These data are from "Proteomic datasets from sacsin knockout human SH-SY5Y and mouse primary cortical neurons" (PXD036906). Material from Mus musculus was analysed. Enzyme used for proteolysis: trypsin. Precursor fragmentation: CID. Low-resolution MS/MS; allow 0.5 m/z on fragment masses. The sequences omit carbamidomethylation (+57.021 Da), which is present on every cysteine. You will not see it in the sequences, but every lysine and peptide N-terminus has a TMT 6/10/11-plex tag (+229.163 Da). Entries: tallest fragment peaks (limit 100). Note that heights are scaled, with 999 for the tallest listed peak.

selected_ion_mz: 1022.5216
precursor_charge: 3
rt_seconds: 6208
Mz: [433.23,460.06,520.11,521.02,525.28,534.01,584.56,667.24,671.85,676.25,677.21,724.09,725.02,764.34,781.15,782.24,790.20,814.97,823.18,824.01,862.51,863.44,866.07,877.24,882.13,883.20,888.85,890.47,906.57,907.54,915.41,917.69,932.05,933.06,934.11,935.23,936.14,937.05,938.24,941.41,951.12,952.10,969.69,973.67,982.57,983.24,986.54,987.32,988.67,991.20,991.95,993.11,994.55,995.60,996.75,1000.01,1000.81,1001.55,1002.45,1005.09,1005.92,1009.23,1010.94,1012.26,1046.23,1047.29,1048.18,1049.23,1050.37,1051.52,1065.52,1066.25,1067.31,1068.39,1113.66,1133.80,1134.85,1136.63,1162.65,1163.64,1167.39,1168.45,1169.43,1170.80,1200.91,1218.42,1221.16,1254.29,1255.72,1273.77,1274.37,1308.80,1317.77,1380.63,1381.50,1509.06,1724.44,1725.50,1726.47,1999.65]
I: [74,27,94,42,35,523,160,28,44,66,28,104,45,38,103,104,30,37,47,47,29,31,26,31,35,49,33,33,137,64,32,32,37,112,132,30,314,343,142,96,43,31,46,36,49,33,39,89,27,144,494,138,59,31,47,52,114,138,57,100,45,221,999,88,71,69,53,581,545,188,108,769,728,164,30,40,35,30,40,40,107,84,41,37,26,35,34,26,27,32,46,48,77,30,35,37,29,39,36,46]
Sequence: SDPFFILPSFQSESSTPSTGGFSGK
Reliability: 99%
Competing matches: none close
Mods: only the fixed ones
Error: -0.2 ppm
Intensity explained: 37%
Bond coverage: 13 of 24
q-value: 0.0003
Protein match: Brefeldin A-inhibited guanine nucleotide-exchange protein 3 (Arfgef3, Q3UGY8)
Observed mass: 3064.543 Da
Order not shown by the fragments: S1-F4, P8-F10, Q11-S14, P17-S18, S23-K25
Peak annotations:
  520.11 y3
  667.24 y4
  724.09 y5
  781.15 y6
  882.13 y7
  1066.25 y9
  534.01 y9++
  1167.39 y10
  584.56 y10++
  1254.29 y11
  1009.23 y18++
  1065.52 y19++
  676.25 b4
  823.18 b5
  936.14 b6
  1380.63 b10
  906.57 b14++
  1000.81 b16++
  991.20 b16-H2O++
  941.41 b15-NH3++ or b15-H2O++
  1049.23 b7 or b17++
  521.02 y3 isotope
  677.21 b4 isotope
  725.02 y5 isotope
  1168.45 y10 isotope